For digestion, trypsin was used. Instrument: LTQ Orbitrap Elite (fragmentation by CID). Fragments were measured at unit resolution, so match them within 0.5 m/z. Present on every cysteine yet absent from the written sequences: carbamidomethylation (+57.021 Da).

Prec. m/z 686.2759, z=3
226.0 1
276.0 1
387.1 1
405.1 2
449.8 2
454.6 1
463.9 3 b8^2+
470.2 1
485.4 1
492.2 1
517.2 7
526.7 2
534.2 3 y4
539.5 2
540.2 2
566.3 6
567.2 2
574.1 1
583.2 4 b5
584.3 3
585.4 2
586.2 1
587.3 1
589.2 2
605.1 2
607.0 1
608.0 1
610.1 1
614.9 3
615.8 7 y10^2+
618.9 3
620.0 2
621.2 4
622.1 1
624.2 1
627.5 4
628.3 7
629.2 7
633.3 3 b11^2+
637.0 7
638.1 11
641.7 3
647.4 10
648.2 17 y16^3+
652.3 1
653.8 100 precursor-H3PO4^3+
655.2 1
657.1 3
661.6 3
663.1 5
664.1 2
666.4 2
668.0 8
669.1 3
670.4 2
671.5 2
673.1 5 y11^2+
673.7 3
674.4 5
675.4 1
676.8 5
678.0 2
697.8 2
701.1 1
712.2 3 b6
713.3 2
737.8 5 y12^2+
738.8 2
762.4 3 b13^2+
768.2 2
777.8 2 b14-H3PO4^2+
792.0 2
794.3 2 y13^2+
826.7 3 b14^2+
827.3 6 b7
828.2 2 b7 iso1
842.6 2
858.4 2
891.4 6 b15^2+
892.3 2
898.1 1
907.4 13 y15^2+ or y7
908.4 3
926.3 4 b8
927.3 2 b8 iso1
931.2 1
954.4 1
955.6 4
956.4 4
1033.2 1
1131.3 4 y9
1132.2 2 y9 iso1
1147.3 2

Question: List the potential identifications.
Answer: DKPEIEDVGS(ph)DEEEEEK
Chance of being right: 99%
Runners-up: none found

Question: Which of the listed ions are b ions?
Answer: b5, b6, b7, b8, b11, b13, b14 and b15.

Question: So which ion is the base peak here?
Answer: Assignment for m/z 653.8: precursor-H3PO4^3+, i.e. the whole peptide after loss of phosphoric acid.

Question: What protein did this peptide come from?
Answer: Heat shock protein HSP 90-alpha (Hsp90aa1, P07901), residues 254 to 270.